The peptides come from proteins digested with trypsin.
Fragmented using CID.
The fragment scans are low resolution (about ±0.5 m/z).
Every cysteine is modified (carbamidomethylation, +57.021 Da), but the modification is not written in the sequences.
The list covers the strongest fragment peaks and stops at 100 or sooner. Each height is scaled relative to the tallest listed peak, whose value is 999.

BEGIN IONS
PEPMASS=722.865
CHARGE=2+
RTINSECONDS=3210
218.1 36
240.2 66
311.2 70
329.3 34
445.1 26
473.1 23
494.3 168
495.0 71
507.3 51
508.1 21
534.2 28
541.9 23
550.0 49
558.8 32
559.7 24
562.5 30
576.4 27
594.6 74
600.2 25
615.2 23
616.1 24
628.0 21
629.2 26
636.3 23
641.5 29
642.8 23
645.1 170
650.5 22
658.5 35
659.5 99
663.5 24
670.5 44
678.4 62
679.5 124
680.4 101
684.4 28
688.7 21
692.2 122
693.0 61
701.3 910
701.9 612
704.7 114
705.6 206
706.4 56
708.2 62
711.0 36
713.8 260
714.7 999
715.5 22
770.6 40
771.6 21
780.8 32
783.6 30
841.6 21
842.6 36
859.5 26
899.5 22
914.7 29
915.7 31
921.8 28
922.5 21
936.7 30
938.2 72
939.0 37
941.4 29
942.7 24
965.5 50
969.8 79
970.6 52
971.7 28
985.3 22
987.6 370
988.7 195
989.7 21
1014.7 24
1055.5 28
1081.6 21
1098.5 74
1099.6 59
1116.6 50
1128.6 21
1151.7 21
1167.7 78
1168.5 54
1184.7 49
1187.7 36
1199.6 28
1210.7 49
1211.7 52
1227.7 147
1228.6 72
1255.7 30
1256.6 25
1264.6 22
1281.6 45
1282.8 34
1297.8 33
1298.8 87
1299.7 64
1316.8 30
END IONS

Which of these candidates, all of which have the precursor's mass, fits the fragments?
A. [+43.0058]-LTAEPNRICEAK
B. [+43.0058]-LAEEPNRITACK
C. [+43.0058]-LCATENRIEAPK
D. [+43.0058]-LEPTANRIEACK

Candidate A: [+43.0058]-LTAEPNRICEAK. Ion matches (b and y): 15 for A, 3 for B, 5 for C and 5 for D.

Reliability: 90%
Fragment annotation: 218.1 is y2, 240.2 is b2-H2O, 311.2 is b3-H2O, 494.3 is y8 2+, 507.3 is y4, 508.1 is y4 isotope, 645.1 is y11 2+, 713.8 is precursor-H2O 2+, 987.6 is y8, 988.7 is y8 isotope, 1081.6 is b9-NH3, 1116.6 is y9, 1187.7 is y10, 1210.7 is b10-NH3, 1227.7 is b10, 1228.6 is b10 isotope, 1281.6 is b11-NH3, 1282.8 is b11-NH3 isotope, 1298.8 is b11, 1299.7 is b11 isotope